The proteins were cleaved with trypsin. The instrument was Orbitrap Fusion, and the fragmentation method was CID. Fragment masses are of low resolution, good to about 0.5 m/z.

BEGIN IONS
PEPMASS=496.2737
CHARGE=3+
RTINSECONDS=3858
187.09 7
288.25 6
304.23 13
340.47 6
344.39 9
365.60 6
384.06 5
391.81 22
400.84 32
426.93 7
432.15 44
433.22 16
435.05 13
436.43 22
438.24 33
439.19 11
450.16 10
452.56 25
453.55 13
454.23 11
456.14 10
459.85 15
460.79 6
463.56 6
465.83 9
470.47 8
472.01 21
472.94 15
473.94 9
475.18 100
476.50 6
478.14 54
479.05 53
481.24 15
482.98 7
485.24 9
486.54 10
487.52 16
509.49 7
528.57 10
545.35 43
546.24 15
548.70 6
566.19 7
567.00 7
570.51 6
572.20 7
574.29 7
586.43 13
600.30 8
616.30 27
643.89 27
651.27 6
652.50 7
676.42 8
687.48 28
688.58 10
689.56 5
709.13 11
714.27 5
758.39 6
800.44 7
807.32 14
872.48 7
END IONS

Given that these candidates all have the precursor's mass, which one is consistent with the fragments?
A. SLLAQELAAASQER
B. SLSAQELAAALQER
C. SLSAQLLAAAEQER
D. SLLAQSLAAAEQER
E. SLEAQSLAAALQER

Choice B, SLSAQELAAALQER. For the b and y ions, the match counts are 4 for A, 13 for B, 6 for C, 5 for D and 11 for E.

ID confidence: secure
Fragment matches: b3 at 288.25 | y2 at 304.23 | y6 2+ at 344.39 | b8-H2O 2+ at 391.81 | b8 2+ at 400.84 | y3 at 432.15 | y3 iso1 at 433.22 | y8 2+ or b9 2+ at 436.43 | b10 2+ at 472.01 | b11 2+ at 528.57 | y4 at 545.35 | y4 iso1 at 546.24 | y11 2+ at 600.30 | y5 or b6 at 616.30 | y12 2+ at 643.89 | y6 at 687.48 | y6 iso1 at 688.58 | y7 at 758.39 | b8 at 800.44